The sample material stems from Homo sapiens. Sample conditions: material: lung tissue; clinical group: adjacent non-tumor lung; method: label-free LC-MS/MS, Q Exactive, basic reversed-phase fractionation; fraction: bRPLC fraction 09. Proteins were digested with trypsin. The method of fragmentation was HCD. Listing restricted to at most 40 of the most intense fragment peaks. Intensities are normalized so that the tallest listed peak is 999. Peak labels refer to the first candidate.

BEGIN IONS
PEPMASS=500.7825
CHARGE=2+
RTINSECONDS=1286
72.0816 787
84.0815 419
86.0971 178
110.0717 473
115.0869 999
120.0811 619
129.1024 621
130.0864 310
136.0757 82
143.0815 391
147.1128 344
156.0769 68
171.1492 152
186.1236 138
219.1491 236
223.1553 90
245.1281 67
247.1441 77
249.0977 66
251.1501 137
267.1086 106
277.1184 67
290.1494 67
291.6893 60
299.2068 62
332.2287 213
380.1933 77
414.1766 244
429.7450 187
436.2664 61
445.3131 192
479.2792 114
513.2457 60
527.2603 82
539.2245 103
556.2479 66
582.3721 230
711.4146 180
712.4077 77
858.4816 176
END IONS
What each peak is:
m/z 147.1128: y1+ +K
m/z 332.2287: y3+ +GK
m/z 445.3131: y4+ +I
m/z 582.3721: y5+ +H
m/z 291.6893: y5++
m/z 711.4146: y6+ +E
m/z 858.4816: y7+ +F
m/z 429.7450: y7++
m/z 143.0815: b1+ +[+43.0058]-V
m/z 290.1494: b2+ +F
m/z 556.2479: b4+ +EH
m/z 129.1024: y1-H2O+
m/z 130.0864: y1-NH3+
m/z 115.0869: a1+
m/z 186.1236: GK internal
m/z 223.1553: HI-CO internal
m/z 249.0977: EH-H2O internal
m/z 251.1501: HI internal
m/z 267.1086: EH internal
m/z 277.1184: FE internal
m/z 299.2068: IGK internal
m/z 380.1933: EHI internal
m/z 414.1766: FEH internal
m/z 436.2664: HIGK internal
m/z 527.2603: FEHI internal
m/z 72.0816: immonium V
m/z 84.0815: immonium K-NH3
m/z 86.0971: immonium L/I
m/z 110.0717: immonium H
m/z 120.0811: immonium F
Interpretation: [+43.0058]-VFEHIGKK
Reliability: high
Mods: carbamylation on the N-terminus
Precursor error: +0.3 ppm
Intensity explained: 88%
Backbone bonds with an ion: 6 of 7
Protein: Catalase (CAT, P04040)
Position in protein: 99-106
Precursor neutral mass: 999.550 Da